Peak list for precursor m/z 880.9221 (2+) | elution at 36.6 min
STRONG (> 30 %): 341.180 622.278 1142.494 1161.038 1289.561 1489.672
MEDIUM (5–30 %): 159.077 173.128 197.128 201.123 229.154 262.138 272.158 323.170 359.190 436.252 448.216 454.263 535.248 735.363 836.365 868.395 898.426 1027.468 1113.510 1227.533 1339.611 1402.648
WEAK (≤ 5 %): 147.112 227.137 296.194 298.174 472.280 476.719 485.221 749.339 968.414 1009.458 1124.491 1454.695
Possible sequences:
- SAISLFDEYLSSWDK 0.99
Explained intensity: 76%
Backbone bonds with an ion: 13 of 14
Source protein: Putative ribosomal large subunit pseudouridine synthase SVR1, chloroplastic (SVR1, Q8L960)
Position in protein: 243-257
Order not fixed by the main ion series: S1-A2
What each peak is: {"147.112": "y_1", "159.077": "b_2", "173.128": "IS-CO internal", "201.123": "IS internal", "262.138": "y_2", "272.158": "b_3", "341.180": "b_4-H2O", "359.190": "b_4", "448.216": "y_3", "454.263": "b_5-H2O", "535.248": "y_4", "622.278": "y_5", "735.363": "y_6", "898.426": "y_7", "1009.458": "y_8-H2O", "1027.468": "y_8", "1124.491": "y_9-H2O", "1142.494": "y_9", "1289.561": "y_10", "1402.648": "y_11", "1489.672": "y_12"}

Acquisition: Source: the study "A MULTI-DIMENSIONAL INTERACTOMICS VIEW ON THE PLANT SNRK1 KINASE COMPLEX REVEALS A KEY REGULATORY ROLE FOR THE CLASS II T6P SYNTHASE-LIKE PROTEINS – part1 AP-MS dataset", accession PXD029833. Material from Arabidopsis thaliana was analysed. Proteolytic enzyme: trypsin.